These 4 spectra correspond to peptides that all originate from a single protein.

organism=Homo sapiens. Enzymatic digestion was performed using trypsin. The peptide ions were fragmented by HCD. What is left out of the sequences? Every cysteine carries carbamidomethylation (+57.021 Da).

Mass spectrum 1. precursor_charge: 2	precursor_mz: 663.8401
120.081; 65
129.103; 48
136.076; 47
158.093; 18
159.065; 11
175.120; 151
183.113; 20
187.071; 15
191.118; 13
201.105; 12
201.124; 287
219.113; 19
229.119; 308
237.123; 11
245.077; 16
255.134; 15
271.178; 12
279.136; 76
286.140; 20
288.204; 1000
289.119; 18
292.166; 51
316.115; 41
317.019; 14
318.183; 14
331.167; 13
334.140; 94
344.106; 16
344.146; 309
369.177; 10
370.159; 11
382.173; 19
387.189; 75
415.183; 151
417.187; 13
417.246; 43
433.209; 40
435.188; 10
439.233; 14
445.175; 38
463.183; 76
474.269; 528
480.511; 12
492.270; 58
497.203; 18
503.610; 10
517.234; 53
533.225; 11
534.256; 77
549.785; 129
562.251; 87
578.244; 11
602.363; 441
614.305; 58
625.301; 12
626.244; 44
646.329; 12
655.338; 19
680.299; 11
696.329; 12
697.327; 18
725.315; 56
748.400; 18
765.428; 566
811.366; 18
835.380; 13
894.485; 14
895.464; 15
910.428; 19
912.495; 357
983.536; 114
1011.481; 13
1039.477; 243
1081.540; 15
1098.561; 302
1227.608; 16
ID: VEDAFYKGELR (confidence 0.99)
Peak labels:
ion	m/z
imm F	120.08
imm Y	136.08
y1-NH3	158.09
y1	175.12
internal-DA	187.07
internal-AF-CO	191.12
a2	201.12
internal-AF	219.11
b2	229.12
internal-ED	245.08
y2-NH3	271.18
y2	288.20
internal-YK	292.17
internal-EDA	316.12
internal-DAF	334.14
b3	344.15
a4	387.19
b4	415.18
y3	417.25
internal-FYK	439.23
internal-EDAF	463.18
y4	474.27
y8²⁺	492.27
internal-DAFY	497.20
a5	534.26
y9²⁺	549.79
b5	562.25
y5	602.36
y10²⁺	614.31
b6	725.32
y6-NH3	748.40
y6	765.43
y7-H2O	894.49
y7-NH3	895.46
b8	910.43
y7	912.50
y8	983.54
a9	1011.48
b9	1039.48
y9-NH3	1081.54
y9	1098.56
y10	1227.61

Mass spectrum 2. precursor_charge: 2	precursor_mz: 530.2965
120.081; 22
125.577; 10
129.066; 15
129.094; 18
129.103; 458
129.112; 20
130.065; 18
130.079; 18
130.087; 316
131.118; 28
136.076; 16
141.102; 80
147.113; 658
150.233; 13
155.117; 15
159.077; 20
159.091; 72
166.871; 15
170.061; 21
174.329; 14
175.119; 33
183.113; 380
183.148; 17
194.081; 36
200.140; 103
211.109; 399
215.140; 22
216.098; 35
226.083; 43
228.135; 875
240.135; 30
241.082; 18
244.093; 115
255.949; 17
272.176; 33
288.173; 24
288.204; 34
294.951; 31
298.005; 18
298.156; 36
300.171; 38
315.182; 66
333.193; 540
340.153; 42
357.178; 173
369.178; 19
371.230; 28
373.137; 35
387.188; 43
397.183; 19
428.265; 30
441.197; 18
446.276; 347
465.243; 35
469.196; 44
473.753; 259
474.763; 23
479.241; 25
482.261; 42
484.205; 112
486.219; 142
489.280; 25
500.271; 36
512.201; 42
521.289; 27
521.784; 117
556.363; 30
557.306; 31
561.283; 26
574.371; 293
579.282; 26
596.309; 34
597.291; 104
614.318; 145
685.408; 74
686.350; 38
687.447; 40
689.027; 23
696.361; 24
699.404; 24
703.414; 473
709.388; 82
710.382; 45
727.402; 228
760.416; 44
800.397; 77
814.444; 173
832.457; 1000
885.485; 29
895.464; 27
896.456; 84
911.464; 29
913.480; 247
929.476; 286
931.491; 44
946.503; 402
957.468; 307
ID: LNEEKLWK (confidence 0.99)
Peak labels:
ion	m/z
y1-H2O	129.10
y1-NH3	130.09
y1	147.11
imm W	159.09
a2	200.14
b2-NH3	211.11
internal-NE-CO	216.10
internal-NE-H2O	226.08
b2	228.14
internal-NE	244.09
internal-LW-CO	272.18
internal-LW	300.17
y2-H2O	315.18
y2	333.19
b3-NH3	340.15
b3	357.18
internal-EEK-H2O	369.18
internal-EKL	371.23
internal-NEE	373.14
internal-EEK	387.19
y3-H2O	428.27
y3	446.28
y7-NH3²⁺	465.24
b4-NH3	469.20
y7²⁺	473.75
b4	486.22
internal-EEKL	500.27
p-H2O²⁺	521.29
p-NH3²⁺	521.78
y4-H2O	556.36
internal-EKLW	557.31
y4	574.37
b5-H2O	596.31
b5-NH3	597.29
b5	614.32
y5-H2O	685.41
a6	699.40
y5	703.41
b6-H2O	709.39
b6	727.40
y6-H2O	814.44
y6	832.46
a7	885.49
b7-H2O	895.46
b7-NH3	896.46
b7	913.48
y7-NH3	929.48
y7	946.50

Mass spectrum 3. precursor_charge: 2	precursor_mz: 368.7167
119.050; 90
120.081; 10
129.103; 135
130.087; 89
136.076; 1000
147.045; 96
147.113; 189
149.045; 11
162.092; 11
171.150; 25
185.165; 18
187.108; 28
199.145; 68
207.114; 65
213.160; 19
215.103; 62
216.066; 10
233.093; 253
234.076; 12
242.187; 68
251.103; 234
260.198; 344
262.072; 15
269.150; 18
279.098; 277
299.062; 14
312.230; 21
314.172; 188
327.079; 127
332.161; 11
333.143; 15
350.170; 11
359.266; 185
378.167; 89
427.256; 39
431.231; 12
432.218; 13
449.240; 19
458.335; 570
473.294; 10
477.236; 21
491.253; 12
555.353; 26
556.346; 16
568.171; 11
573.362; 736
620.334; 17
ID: YDVVLK (confidence 0.98)
Peak labels:
ion	m/z
y1-H2O	129.10
y1-NH3	130.09
imm Y	136.08
y1	147.11
internal-VV-CO	171.15
internal-VL-CO	185.17
internal-DV-CO	187.11
internal-VV	199.15
internal-VL	213.16
internal-DV	215.10
y2-H2O	242.19
a2	251.10
y2	260.20
b2	279.10
internal-VVL	312.23
internal-DVV	314.17
a3	350.17
y3	359.27
b3	378.17
internal-DVVL	427.26
a4	449.24
y4	458.34
b4	477.24
y5-H2O	555.35
y5	573.36

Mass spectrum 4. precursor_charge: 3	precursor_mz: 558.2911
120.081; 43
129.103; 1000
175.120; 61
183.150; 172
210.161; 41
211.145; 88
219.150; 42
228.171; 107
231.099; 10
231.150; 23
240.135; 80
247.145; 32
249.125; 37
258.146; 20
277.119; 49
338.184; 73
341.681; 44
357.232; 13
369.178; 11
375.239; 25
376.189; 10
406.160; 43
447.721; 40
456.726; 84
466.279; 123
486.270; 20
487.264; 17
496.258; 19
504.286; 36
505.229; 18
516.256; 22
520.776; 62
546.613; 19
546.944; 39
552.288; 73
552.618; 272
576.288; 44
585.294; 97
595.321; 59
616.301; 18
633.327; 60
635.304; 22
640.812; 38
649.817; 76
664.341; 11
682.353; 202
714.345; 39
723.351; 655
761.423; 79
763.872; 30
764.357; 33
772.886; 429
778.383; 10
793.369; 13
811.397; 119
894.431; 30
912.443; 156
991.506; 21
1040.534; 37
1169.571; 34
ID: KVFEEKTESEKYR (confidence 0.99)
Peak labels:
ion	m/z
imm F	120.08
y1	175.12
b2-H2O	210.16
b2-NH3	211.15
internal-VF-CO	219.15
b2	228.17
internal-TE	231.10
internal-EK-H2O	240.14
internal-VF	247.15
internal-FE-CO	249.13
internal-EK	258.15
internal-FE	277.12
y2	338.18
y5²⁺	341.68
b3-H2O	357.23
b3	375.24
internal-VFE	376.19
internal-FEE	406.16
y7-H2O²⁺	447.72
y7²⁺	456.73
y3	466.28
b4-H2O	486.27
b8²⁺	496.26
b4	504.29
internal-VFEE	505.23
y8²⁺	520.78
p-H2O³⁺	552.29
p-NH3³⁺	552.62
y9-H2O²⁺	576.29
y9²⁺	585.29
y4	595.32
b5-NH3	616.30
b5	633.33
y10-H2O²⁺	640.81
y10²⁺	649.82
y5-H2O	664.34
y5	682.35
y11-H2O²⁺	714.35
y11²⁺	723.35
b6	761.42
y12²⁺	772.89
y6	811.40
y7-H2O	894.43
y7	912.44
b8	991.51
y8	1040.53

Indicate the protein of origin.
Mitochondrial transcription rescue factor 1 (MTRES1, Q9P0P8).

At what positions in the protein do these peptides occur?
YDVVLK (144-149), VEDAFYKGELR (159-169), LNEEKLWK (170-177), KVFEEKTESEKYR (210-222).

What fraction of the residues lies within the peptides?
They account for 38 of the protein's 240 residues (16%).